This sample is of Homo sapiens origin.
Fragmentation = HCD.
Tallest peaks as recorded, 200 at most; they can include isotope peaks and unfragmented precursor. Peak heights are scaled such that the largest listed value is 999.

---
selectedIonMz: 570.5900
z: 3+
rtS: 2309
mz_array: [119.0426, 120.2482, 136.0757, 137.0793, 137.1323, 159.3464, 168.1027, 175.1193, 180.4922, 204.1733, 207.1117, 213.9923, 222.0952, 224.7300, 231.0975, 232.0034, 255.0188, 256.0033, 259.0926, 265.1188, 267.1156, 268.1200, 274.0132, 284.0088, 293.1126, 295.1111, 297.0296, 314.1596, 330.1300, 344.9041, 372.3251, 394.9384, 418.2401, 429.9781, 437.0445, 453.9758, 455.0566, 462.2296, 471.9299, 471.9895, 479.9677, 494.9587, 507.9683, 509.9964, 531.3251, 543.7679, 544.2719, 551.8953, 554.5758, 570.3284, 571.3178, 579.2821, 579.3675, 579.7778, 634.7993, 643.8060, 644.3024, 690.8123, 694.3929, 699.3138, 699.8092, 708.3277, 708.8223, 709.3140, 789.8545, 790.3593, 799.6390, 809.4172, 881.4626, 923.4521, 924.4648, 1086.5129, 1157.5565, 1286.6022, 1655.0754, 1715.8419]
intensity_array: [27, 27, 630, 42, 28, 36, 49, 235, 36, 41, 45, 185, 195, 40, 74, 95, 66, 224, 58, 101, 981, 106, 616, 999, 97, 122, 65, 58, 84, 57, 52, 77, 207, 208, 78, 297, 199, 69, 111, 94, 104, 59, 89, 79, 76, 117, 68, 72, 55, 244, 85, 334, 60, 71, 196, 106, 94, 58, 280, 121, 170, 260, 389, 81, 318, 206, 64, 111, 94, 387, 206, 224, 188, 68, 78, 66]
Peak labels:
136.0757: imm. Y
137.0793: imm. Y iso1
175.1193: y1
231.0975: int(EE-CO)
259.0926: int(EE)
265.1188: int(YE-CO)
267.1156: a2
268.1200: a2 iso1
293.1126: int(YE)
295.1111: b2
330.1300: int(EEA)
418.2401: y3
462.2296: y7++
531.3251: y4
543.7679: y8++
544.2719: y8++ iso1
579.2821: y9++
634.7993: y10-H2O++
643.8060: y10++
644.3024: y10++ iso1
694.3929: y5
699.3138: y11-H2O++
699.8092: y11-NH3++
708.3277: y11++
789.8545: y12++
790.3593: y12++ iso1
809.4172: y6
923.4521: y7
1086.5129: y8
1157.5565: y9
1286.6022: y10
Rank 1: MYEEAYNDYLKDR (fairly high)
Molecular formula: C75H108N18O26S
Calculated mass: 1708.7403 Da
From protein: Tetraspanin-2 (TSPAN2, O60636)
Location: 123-135
Species: Homo sapiens